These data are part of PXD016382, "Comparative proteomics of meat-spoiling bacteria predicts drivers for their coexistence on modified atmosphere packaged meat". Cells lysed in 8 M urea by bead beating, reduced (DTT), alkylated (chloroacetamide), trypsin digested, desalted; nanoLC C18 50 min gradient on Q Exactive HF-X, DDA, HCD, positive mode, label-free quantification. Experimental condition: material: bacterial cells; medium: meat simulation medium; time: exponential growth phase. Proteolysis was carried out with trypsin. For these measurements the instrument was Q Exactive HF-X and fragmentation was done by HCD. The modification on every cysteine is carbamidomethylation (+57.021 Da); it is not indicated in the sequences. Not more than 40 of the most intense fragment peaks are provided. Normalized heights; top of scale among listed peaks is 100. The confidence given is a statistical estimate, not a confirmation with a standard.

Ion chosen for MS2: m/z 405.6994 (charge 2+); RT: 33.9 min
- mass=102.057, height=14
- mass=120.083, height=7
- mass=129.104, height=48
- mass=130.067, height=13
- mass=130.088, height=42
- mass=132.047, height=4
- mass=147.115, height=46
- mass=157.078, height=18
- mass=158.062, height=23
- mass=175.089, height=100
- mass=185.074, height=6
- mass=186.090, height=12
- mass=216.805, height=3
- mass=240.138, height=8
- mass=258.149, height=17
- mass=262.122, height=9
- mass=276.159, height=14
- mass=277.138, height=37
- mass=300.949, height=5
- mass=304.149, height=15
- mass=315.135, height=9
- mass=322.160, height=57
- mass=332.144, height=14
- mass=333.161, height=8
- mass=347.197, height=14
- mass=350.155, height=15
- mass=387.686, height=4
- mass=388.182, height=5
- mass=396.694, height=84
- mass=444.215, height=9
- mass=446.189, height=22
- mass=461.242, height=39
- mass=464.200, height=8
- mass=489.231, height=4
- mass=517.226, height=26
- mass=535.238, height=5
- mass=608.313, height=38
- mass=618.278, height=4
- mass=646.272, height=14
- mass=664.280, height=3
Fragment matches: 147.115 (y1 +K) | 276.159 (y2 +E) | 347.197 (y3 +A) | 333.161 (b3 +FGQ) | 464.200 (b4 +M) | 535.238 (b5 +A) | 664.280 (b6 +E) | 129.104 (y1-H2O) | 130.088 (y1-NH3) | 258.149 (y2-H2O) | 446.189 (b4-H2O) | 517.226 (b5-H2O) | 646.272 (b6-H2O) | 396.694 (prec-H2O 2+) | 102.057 (immonium E) | 120.083 (immonium F)
Candidates, best first: {"FGQMAEK": "strong"}
Modified residues: none
Molecular formula: C35H55N9O11S
Precursor error: +12.4 ppm
Protein's organism: Brochothrix thermosphacta
Residues the ladder does not order: F1-Q3